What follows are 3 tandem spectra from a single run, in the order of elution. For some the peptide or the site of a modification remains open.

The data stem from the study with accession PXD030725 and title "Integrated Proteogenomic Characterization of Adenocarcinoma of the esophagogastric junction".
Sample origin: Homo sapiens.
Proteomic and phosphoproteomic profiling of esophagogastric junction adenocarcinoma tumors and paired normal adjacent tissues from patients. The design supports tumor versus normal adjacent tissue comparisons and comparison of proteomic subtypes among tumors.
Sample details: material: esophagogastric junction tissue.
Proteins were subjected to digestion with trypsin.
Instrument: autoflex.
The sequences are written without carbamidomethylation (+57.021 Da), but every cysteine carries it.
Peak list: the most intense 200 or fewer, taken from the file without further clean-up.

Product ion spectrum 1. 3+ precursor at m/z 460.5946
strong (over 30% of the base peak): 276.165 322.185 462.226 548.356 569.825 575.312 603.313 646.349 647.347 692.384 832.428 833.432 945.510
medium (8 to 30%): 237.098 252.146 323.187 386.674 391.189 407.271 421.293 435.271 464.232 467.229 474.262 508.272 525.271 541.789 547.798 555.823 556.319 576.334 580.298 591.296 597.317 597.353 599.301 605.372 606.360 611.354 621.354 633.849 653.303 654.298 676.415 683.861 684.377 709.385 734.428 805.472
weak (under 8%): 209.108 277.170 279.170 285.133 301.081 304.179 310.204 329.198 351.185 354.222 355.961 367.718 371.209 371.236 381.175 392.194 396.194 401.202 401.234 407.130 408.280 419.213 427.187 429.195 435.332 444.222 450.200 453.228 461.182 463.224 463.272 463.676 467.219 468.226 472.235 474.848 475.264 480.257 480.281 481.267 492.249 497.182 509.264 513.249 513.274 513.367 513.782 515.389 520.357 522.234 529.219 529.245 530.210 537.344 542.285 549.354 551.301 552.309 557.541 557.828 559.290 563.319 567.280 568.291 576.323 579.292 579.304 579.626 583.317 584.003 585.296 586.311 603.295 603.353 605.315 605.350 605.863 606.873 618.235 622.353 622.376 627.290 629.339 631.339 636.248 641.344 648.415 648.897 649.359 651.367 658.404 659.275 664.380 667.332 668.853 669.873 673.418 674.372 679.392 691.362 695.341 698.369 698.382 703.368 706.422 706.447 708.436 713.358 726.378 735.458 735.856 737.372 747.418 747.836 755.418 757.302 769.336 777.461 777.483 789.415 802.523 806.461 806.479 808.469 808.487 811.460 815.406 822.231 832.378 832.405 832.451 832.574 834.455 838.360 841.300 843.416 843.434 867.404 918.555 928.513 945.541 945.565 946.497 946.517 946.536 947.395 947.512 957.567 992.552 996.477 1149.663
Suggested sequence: LLAHIWALADTR 99%
Modifications: none; Chemical formula: C64H102N18O16; Intensity explained: 39%; Taxon: Homo sapiens; Order taken from the database: L2-A3, T11-R12
Labelled peaks: 276.165 y2, 277.170 y2 isotope, 322.185 int. LAH, 323.187 int. LAH isotope, 367.718 b6 2+, 371.209 int. IWA, 391.189 y3, 392.194 y3 isotope, 401.202 int. LADT, 435.271 b4, 444.222 y4-H2O, 462.226 y4, 520.357 a5, 541.789 y9 2+, 548.356 b5, 568.291 y10-H2O 2+, 575.312 y5, 633.849 y11 2+, 646.349 y6, 647.347 y6 isotope, 734.428 b6, 805.472 b7, 806.479 b7 isotope, 815.406 y7-NH3, 832.428 y7, 833.432 y7 isotope, 918.555 b8, 945.510 y8

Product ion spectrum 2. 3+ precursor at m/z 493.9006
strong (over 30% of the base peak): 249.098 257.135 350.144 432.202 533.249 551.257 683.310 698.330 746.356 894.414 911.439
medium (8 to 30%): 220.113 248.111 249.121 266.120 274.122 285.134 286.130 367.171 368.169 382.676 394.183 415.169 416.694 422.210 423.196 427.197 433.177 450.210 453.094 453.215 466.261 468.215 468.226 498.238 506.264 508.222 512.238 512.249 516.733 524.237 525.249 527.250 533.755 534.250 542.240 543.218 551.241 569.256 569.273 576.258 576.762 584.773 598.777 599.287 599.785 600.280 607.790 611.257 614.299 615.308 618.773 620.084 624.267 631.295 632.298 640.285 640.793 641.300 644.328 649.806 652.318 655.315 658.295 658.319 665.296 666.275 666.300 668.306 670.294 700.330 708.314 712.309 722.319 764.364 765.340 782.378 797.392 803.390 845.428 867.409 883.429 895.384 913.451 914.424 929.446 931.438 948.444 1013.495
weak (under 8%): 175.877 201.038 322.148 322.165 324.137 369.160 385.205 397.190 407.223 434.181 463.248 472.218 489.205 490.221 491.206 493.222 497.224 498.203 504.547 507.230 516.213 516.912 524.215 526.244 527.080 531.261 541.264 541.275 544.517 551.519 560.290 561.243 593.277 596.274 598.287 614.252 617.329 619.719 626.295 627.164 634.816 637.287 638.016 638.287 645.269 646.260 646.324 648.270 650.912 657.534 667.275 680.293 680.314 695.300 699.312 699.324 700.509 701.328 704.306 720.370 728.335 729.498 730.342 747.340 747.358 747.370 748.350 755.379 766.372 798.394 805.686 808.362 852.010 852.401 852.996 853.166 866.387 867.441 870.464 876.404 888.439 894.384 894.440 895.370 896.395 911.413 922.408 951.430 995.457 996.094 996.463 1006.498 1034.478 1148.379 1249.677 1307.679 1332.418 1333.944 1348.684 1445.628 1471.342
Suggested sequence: QHTTTNVFHFTF 99%
Modifications: none; Chemical formula: C69H94N18O19; Intensity explained: 39%; Taxon: Homo sapiens; Order taken from the database: Q1-H2, H9-F12
Labelled peaks: 248.111 b2-H2O, 249.098 b2-NH3, 249.121 y2-H2O, 266.120 b2, 285.134 b5 2+, 350.144 b3-NH3, 367.171 b3, 432.202 int. FHF, 450.210 b4-H2O, 468.215 b4, 498.238 y8-NH3 2+, 525.249 b9-NH3 2+, 533.249 y4-H2O, 534.250 y4-H2O isotope, 541.275 a5, 551.257 y4, 569.273 b5, 598.287 b10-H2O 2+, 598.777 b10-NH3 2+, 599.287 y10-NH3 2+, 599.785 y10-NH3 2+ isotope, 607.790 y10 2+, 655.315 a6, 665.296 b6-H2O, 666.275 b6-NH3, 667.275 b6-NH3 isotope, 680.314 y5-H2O, 683.310 b6, 698.330 y5, 764.364 b7-H2O, 765.340 b7-NH3, 782.378 b7, 797.392 y6, 798.394 y6 isotope, 894.414 y7-NH3, 911.439 y7, 929.446 b8, 995.457 y8-NH3, 996.463 y8-NH3 isotope

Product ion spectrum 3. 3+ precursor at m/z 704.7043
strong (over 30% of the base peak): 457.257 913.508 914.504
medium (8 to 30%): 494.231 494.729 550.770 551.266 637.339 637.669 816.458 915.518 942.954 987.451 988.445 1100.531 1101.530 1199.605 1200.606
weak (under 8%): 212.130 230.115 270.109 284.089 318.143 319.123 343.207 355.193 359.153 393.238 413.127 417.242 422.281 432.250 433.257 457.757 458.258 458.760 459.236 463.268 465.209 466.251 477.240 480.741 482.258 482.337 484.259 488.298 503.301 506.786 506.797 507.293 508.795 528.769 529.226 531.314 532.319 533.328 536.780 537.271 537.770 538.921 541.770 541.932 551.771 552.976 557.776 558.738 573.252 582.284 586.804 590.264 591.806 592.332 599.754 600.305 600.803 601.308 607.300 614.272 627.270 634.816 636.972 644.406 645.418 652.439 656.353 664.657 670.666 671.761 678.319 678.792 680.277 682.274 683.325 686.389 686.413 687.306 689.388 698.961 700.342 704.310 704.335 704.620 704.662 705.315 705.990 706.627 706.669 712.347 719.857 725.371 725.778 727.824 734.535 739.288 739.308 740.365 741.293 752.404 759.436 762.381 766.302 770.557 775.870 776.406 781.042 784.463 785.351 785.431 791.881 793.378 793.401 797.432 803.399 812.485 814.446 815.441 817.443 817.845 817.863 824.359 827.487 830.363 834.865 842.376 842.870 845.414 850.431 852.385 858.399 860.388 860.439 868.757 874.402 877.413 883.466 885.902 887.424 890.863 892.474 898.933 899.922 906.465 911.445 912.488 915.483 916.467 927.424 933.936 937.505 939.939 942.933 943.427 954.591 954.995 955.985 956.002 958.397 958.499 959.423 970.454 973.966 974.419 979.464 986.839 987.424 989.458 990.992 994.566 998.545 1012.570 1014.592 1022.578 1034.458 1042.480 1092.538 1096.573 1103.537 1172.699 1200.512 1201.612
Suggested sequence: W(diox)RPIASDEIVPGDIVSIGR 35%
Labelled peaks: 270.109 int. PGD, 432.250 y4, 457.257 y9 2+, 457.757 y9 2+ isotope, 458.258 y9 2+ 2nd isotope, 458.760 y9 2+ 3rd isotope, 482.258 int. PGDIV, 494.231 b8 2+, 494.729 b8 2+ isotope, 506.797 y10 2+, 541.770 b9-H2O 2+, 550.770 b9 2+, 551.266 b9 2+ isotope, 551.771 b9 2+ 2nd isotope, 600.305 b10 2+, 600.803 b10 2+ isotope, 601.308 b10 2+ 2nd isotope, 644.406 y6, 656.353 b5, 725.371 b6-H2O, 759.436 y7, 816.458 y8, 858.399 b7, 913.508 y9, 914.504 y9 isotope, 987.451 b8, 988.445 b8 isotope, 994.566 y10-H2O, 1012.570 y10, 1100.531 b9, 1101.530 b9 isotope, 1199.605 b10, 1200.606 b10 isotope, 1201.612 b10 2nd isotope